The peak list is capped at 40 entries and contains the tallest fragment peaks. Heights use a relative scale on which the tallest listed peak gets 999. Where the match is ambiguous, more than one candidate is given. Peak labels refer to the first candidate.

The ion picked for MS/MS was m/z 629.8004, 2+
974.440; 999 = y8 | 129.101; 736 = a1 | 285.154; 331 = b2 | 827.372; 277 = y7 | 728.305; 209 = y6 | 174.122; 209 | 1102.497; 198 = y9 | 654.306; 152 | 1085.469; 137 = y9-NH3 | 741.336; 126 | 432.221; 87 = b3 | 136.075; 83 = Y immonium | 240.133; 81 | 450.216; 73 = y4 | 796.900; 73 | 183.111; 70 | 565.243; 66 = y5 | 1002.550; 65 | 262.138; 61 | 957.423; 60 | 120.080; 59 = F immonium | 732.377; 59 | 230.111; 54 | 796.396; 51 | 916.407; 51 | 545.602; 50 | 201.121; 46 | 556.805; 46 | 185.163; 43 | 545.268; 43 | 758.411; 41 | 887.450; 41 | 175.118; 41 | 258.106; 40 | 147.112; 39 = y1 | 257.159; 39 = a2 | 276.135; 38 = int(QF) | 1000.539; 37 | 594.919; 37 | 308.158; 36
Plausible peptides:
1) [Carbamidomethyl]-VQFVYDSSEK: fairly confident
PTMs: carbamidomethylation on the N-terminus
Molecular formula: C56H83N13O20
Calculated mass: 1257.5877 Da
Mass error: -1.2 ppm
Matched intensity: 68%
Protein match: Lysosome-associated membrane glycoprotein 5 (LAMP5, Q9UJQ1)
Species: Homo sapiens
Order not shown by the fragments: S7-E9

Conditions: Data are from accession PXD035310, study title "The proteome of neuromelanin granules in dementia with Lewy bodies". The sample was prepared from Homo sapiens. Proteins were cut into peptides with trypsin. Instrument used: Orbitrap Fusion Lumos. Fragmentation used: HCD.